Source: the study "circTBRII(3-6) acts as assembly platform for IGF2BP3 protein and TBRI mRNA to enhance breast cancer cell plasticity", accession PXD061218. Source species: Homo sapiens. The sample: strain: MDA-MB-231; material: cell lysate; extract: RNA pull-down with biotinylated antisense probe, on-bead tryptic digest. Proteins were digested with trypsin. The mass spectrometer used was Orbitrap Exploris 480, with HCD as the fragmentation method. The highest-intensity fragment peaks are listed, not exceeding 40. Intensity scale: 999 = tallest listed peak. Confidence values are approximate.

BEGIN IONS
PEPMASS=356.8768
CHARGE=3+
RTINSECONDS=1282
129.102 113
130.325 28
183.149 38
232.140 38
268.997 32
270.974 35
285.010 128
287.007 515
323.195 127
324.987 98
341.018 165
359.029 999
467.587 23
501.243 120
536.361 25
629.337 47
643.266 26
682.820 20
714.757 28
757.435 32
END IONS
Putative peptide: TPIKKPGDGR - 0.90
Modifications: none
Formula: C46H81N15O14
Calculated monoisotopic mass: 1067.6087 Da
Mass error: -0.2 ppm
Matched intensity: 14%
Species: Homo sapiens
Precursor neutral mass: 1067.609 Da
Stretches of unproven order: P2-I3, P6-D8, G9-R10
Fragment assignments: 232.14: y2 | 323.20: y9+++ | 501.24: y5 | 629.34: y6 | 757.44: y7